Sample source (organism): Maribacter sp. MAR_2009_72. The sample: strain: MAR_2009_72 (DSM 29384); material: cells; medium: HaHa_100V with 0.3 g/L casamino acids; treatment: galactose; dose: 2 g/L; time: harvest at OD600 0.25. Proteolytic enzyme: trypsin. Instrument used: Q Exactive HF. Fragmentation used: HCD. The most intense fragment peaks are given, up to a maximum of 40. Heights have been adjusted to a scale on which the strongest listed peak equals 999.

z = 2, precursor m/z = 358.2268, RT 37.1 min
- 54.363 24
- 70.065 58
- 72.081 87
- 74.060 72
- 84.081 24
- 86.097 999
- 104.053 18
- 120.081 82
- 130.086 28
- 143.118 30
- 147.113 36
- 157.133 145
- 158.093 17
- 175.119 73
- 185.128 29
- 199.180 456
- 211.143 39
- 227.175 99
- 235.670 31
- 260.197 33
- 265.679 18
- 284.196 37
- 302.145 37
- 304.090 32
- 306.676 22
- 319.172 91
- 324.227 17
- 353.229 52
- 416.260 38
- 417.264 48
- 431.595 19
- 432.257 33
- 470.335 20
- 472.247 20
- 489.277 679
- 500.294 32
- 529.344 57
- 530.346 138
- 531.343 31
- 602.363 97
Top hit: LLGIGSR
Chance of being right: 65%
Other possibilities: ILGIGSR, probability 30%
Leucine and isoleucine cannot be told apart here.
Measured neutral mass: 714.439 Da
Fragment matches for the leading candidate: 86.097 = imm L/I | 158.093 = y1-NH3 | 175.119 = y1 | 199.180 = a2 | 227.175 = b2 | 284.196 = b3 | 302.145 = y3-NH3 | 319.172 = y3 | 432.257 = y4 | 472.247 = y5-NH3 | 489.277 = y5 | 602.363 = y6